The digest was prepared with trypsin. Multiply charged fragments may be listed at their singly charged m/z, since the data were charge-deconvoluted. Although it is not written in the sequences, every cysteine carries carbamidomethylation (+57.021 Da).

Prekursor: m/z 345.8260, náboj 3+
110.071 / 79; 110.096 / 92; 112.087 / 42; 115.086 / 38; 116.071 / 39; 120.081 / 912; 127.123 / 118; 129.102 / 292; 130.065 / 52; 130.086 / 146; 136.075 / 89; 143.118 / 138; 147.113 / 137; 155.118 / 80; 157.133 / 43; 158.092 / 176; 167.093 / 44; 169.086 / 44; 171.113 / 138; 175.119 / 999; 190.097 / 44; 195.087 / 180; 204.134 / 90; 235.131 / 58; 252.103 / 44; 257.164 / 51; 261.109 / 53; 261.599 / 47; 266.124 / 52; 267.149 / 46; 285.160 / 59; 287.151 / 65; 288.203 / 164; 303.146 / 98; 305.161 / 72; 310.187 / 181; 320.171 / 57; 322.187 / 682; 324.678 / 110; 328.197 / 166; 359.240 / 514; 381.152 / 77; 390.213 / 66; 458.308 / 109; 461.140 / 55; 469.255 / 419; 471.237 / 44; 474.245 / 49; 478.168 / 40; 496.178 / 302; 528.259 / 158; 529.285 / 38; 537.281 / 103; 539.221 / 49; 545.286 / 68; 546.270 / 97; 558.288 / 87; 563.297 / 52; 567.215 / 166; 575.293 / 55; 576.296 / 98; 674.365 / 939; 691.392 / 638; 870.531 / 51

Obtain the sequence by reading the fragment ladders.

The 3+ precursor at m/z 345.8260 corresponds to a neutral mass of 1034.456 Da.

Start at 19.018 (water plus a proton) and follow the y series from the C-terminus:
y1 175.119: +156.101 = R
y2 322.187: +147.068 = F
y3 469.255: +147.068 = F
Taking the last y ion from MH+ leaves 566.21 = an unresolved gap

b series read N-terminus first; origin at a proton (1.007):
b2 195.087: +194.080 = a mass that would fit G + H
b3 266.124: +71.037 = A
b4 381.152: +115.028 = D
b5 496.178: +115.026 = D
b6 567.215: +71.037 = A
The whole peptide (MH+ - H2O) lies 450.24 above the last b ion, matching an unresolved gap

Sequence with mass gaps: (194.080 Da)ADDAFFR.

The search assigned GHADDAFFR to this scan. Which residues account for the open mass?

194.080: GH, 194.080 by calculation
The peptide's calculated mass is 1034.457 Da.

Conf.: high
Peak identities:
110.071	immonium H
112.087	immonium R-NH3
120.081	immonium F
158.092	y1-NH3
167.093	a2
175.119	y1
195.087	b2
235.131	y3(2+)
266.124	b3
305.161	y2-NH3
322.187	y2
381.152	b4
469.255	y3
478.168	b5-H2O
496.178	b5
539.221	a6
567.215	b6